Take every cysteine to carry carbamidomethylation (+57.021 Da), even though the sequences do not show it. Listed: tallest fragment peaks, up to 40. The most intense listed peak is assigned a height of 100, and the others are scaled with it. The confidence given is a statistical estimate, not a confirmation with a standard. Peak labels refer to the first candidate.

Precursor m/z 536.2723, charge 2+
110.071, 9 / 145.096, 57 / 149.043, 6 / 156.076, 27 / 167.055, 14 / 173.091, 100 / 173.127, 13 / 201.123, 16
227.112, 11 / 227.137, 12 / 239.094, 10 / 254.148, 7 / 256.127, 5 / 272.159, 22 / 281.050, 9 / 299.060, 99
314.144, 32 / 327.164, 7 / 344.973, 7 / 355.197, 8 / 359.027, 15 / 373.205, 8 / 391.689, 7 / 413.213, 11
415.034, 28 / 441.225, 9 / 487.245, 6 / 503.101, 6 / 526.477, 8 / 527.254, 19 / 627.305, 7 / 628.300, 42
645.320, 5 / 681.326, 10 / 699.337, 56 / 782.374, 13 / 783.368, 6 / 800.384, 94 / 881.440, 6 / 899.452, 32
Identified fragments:
- 173.091: b2
- 800.384: y8
- 145.096: a2
- 699.337: y7
- 628.300: y6
- 314.144: y3
- 899.452: y9
- 156.076: y1
- 272.159: b3
- 527.254: y5
- 201.123: int. VT
- 782.374: y8-H2O
- 173.127: int. VT-CO
- 227.112: y2
- 413.213: y4
- 681.326: y7-H2O
- 441.225: y9-H2O++
- 110.071: Imm-H
- 373.205: b4
- 355.197: b4-H2O
- 391.689: y8-H2O++
- 254.148: b3-H2O
- 881.440: y9-H2O
Candidates, best first: {"TAVTATNVSAH": 0.99}
Elemental formula: C44H74N14O17
Theoretical neutral mass: 1070.5356 Da
Error: -5.2 ppm
Share of listed intensity explained: 71%
Cleavages seen: 9 of 10
From protein: Pre-B-cell leukemia transcription factor 1 (PBX1, P40424)
Precursor neutral mass: 1070.530 Da

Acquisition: Sample source (organism): Homo sapiens. Which fragmentation method? HCD.